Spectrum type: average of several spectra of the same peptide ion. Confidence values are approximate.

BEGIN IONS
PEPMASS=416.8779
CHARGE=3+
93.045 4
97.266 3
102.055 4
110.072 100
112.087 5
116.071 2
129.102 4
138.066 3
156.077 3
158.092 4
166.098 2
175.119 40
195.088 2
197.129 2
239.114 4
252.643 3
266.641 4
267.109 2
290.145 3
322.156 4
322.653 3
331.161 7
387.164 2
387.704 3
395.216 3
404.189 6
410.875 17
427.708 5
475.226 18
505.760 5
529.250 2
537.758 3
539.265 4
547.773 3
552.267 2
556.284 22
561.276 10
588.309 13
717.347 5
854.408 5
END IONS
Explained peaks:
- 175.12: y(1)+
- 290.15: y(2)+
- 404.19: y(3)+
- 475.23: y(4)+
- 588.31: y(5)+
- 717.35: y(6)+
- 854.41: y(7)+
- 427.71: y(7)++
- 505.76: y(8)++
- 556.28: y(9)++
- 239.11: b(2)+
- 395.22: b(3)+
- 266.64: b(4)++
- 331.16: b(5)++
- 387.70: b(6)++
- 537.76: b(9)++
- 158.09: y(1)-NH3+
- 387.16: y(3)-NH3+
- 547.77: y(9)-NH3++
- 322.16: b(5)-H2O++
- 529.25: b(9)-NH3++
- 410.88: parent-H2O+++
- 267.11: internal HE
- 102.06: E immonium
- 110.07: H immonium
- 112.09: R-NH3 immonium
- 322.65: b(5)-H2O++ isotope
Proposed peptide: HTRHELANDR, probability 99%
Monoisotopic mass: 1247.6119 Da
Share of listed intensity explained: 87%
Cleavages seen: 9 of 9
Species: Escherichia coli

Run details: Species of origin: Escherichia coli. Frag. method: HCD.